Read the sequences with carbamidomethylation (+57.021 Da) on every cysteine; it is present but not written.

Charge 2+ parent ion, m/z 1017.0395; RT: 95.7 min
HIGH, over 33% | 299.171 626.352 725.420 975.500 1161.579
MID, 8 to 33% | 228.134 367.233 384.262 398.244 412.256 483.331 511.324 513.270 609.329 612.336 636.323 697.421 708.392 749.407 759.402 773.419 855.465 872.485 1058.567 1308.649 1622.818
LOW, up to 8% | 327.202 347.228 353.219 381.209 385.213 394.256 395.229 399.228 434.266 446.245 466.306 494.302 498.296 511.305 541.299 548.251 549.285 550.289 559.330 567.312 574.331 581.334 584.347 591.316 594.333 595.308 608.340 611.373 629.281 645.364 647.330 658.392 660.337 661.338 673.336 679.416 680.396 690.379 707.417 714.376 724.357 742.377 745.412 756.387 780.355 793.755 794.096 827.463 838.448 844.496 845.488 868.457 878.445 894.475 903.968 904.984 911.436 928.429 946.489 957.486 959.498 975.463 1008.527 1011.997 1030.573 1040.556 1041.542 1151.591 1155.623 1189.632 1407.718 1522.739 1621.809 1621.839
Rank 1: LNAIVDVFWPEISDSISK
Probability: 0.99
PTMs: none; Molecular formula: C94H145N21O29; Theoretical neutral mass: 2032.0517 Da; Precursor error: +6.3 ppm; Bonds covered: 14 of 17; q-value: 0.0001; Order not fixed by the main ion series: L1-N2, I16-K18
Matched peaks:
mz,ion
228.134,b2
299.171,b3
347.228,y3
384.262,a4
395.229,b4-NH3
412.256,b4
434.266,y4
483.331,a5
494.302,b5-NH3
511.324,b5
548.251,int DVFW
549.285,y5
608.340,b6-H2O
609.329,b6-NH3
626.352,b6
629.281,int PEISDS
636.323,y6
697.421,a7
707.417,b7-H2O
708.392,b7-NH3
725.420,b7
749.407,y7
844.496,a8
855.465,b8-NH3
872.485,b8
878.445,y8
894.475,y16-H2O^2
957.486,y9-H2O
975.500,y9
1008.527,p-NH3^2
1030.573,a9
1040.556,b9-H2O
1041.542,b9-NH3
1058.567,b9
1155.623,b10
1161.579,y10
1308.649,y11
1407.718,y12
1522.739,y13
1621.809,y14

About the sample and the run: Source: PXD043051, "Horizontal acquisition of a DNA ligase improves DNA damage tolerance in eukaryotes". Taxonomy: Adineta vaga. Proteins were digested with trypsin. Instrument: timsTOF Pro.